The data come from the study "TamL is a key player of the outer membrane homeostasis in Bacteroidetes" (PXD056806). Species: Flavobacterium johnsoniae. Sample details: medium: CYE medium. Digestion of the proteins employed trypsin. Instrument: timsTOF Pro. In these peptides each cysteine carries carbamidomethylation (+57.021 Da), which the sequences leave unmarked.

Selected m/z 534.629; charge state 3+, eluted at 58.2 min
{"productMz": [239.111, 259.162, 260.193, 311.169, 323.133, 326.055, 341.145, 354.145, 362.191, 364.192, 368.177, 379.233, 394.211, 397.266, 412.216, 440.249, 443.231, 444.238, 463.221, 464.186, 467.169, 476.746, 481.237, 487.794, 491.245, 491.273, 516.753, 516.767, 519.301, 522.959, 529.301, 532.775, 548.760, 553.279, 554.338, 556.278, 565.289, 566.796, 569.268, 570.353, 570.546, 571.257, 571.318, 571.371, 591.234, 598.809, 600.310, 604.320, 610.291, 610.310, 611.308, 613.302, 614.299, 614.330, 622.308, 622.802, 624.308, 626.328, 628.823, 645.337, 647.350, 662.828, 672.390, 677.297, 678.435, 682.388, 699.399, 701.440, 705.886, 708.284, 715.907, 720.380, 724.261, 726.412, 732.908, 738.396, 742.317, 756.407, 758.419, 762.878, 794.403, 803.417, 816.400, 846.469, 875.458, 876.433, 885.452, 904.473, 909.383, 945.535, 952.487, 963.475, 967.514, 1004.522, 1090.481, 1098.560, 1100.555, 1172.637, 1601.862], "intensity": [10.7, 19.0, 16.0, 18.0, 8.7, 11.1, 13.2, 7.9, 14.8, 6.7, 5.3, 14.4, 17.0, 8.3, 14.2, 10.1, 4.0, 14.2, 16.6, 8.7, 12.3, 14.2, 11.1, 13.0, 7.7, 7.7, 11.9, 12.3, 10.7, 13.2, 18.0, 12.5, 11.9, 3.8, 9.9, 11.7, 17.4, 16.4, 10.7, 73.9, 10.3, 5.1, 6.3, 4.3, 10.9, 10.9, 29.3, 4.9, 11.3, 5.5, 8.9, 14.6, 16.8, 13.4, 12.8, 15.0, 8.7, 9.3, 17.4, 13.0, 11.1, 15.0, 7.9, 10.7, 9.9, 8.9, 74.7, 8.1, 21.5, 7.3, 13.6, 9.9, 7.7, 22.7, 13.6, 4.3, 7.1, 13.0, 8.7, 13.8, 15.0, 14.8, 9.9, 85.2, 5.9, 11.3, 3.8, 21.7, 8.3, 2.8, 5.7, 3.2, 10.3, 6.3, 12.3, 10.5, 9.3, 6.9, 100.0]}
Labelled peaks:
  260.193 y2
  570.353 y5
  699.399 y6
  846.469 y7
  487.794 y8²⁺
  682.388 y11²⁺
  732.908 y12²⁺
  239.111 b2
  481.237 b4
  756.407 b6
  516.767 b8²⁺
  565.289 b9²⁺
  622.308 b10²⁺
  463.221 b4-H2O
  610.291 b5-H2O
  738.396 b6-H2O
  885.452 b7-H2O
  443.231 b7-H2O²⁺
  556.278 b9-H2O²⁺
  613.302 b10-H2O²⁺
  662.828 b11-H2O²⁺
  1601.862 parent
  311.169 internal-PNV
  323.133 internal-EPN-H2O
  341.145 internal-EPN
Match: HTIEFKFEPNVIK
Probability: 0.99
Monoisotopic mass: 1600.8613 Da | Backbone bonds with an ion: 10 of 12 | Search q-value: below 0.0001 | From protein: Membrane protein YfhO (SAMN05444388_105170, A0A1M5NYH9) | Residues: 767-779 | Organism: Flavobacterium johnsoniae | Measured neutral mass: 1600.865 Da | Order not fixed by the main ion series: I3-E4, I12-K13